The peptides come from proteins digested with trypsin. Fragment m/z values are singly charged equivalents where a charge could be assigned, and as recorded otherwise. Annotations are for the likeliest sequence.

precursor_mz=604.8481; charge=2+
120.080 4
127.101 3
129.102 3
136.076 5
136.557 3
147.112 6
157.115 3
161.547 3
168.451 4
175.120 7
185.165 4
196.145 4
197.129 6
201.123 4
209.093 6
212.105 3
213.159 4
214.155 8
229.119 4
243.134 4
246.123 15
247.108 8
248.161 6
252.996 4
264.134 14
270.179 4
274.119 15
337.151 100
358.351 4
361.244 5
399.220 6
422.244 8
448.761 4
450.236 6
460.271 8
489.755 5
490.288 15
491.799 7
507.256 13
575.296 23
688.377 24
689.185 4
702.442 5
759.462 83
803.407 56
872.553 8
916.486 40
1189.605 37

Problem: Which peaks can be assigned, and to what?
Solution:
337.151: b3
759.462: y7
490.288: y4
507.256: b5
872.553: y8
491.799: y9-H2O^2
450.236: b4
248.161: y2
209.093: b2
147.112: y1
702.442: y6
361.244: y3
243.134: internal IE
213.159: internal VI
270.179: internal IGV
185.165: internal VI-CO
129.102: y1-H2O

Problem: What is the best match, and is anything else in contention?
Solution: [-17.0265]-QPQIGVIELTK
Posterior probability: 0.99